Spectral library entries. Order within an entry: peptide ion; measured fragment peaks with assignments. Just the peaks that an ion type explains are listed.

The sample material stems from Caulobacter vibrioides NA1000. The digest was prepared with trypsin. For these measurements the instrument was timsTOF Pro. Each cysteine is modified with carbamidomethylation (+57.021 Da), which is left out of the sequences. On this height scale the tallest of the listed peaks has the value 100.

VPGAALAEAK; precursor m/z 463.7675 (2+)
226.1166 10 internal-PGA / 314.1673 3 internal-LAE
329.1797 3 y3-H2O / 347.1900 4 y3
405.2235 2 y9-H2O^2+ / 418.2304 15 y4
481.2751 9 internal-PGAALA / 531.3090 15 y5
580.3441 2 b7 / 602.3522 33 y6
673.3838 19 y7 / 709.3856 3 b8
730.4035 64 y8 / 810.4504 4 y9-NH3
827.4601 100 y9
P(correct): 99%

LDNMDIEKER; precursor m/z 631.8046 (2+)
229.1179 3 b2 / 230.0767 3 internal-DN
304.1622 5 y2 / 325.1467 2 b3-H2O
326.1370 1 b3-NH3 / 343.1594 10 b3
361.1161 5 internal-DNM / 432.2576 6 y3
460.7318 4 y7^2+ / 474.2023 1 b4
476.1432 2 internal-DNMD / 543.2827 1 y4-H2O
561.2971 23 y4 / 572.1992 3 b5-NH3
589.2290 4 b5 / 622.7943 10 precursor-H2O^2+
674.3818 11 y5 / 702.3044 2 b6
771.3921 5 y6-H2O / 789.4089 26 y6
920.4476 12 y7 / 1017.4612 6 y8-NH3
1034.4944 34 y8 / 1088.5038 1 b9
1132.4879 7 y9-NH3 / 1149.5205 32 y9
1262.6039 100 precursor
P(correct): 99%

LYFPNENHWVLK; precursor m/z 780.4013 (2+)
249.1595 8 a2 / 260.1937 8 y2
277.1538 50 b2 / 424.2163 5 b3
455.1873 6 internal-PNEN / 495.1937 6 internal-NENH
618.2931 6 b5-NH3 / 633.8243 7 y10-NH3^2+
642.3298 53 y10^2+ / 650.8057 5 b10^2+
682.3992 7 y5 / 723.8600 6 y11^2+
778.3275 11 internal-PNENHW / 878.4031 9 b7
925.4866 6 y7 / 1136.5837 100 y9
1283.6407 6 y10 / 1559.7975 95 precursor
P(correct): 99%